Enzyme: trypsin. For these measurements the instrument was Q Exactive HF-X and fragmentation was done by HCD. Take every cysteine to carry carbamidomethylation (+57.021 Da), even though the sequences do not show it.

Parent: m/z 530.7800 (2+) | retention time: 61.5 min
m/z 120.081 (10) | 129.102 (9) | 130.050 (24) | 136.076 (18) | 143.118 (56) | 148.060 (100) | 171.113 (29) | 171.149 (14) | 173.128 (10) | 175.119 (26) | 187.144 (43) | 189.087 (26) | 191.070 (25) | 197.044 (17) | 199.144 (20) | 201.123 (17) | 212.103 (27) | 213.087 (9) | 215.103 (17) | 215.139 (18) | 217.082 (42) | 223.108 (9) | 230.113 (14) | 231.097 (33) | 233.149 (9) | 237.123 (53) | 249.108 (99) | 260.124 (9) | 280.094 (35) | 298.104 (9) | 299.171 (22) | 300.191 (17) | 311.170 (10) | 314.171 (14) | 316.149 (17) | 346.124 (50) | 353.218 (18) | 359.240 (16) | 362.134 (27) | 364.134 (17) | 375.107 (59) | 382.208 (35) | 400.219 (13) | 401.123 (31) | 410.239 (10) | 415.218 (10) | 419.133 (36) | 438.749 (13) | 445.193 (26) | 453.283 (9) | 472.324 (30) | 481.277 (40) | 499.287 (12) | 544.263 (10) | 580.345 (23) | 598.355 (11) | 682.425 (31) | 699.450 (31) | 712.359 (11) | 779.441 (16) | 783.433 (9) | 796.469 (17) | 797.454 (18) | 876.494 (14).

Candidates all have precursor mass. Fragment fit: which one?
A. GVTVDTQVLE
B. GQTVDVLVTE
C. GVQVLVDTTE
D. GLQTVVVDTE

GLQTVVVDTE, listed as D.

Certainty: firm
What each peak is: 148.060 (y1); 249.108 (y2); 364.134 (y3); 171.113 (b2); 299.171 (b3); 400.219 (b4); 499.287 (b5); 598.355 (b6); 130.050 (y1-H2O); 231.097 (y2-H2O); 346.124 (y3-H2O); 445.193 (y4-H2O); 544.263 (y5-H2O); 382.208 (b4-H2O); 481.277 (b5-H2O); 580.345 (b6-H2O); 143.118 (a2); 300.191 (internal TVV); 314.171 (internal VVD); 316.149 (internal VDT); 415.218 (internal VVDT)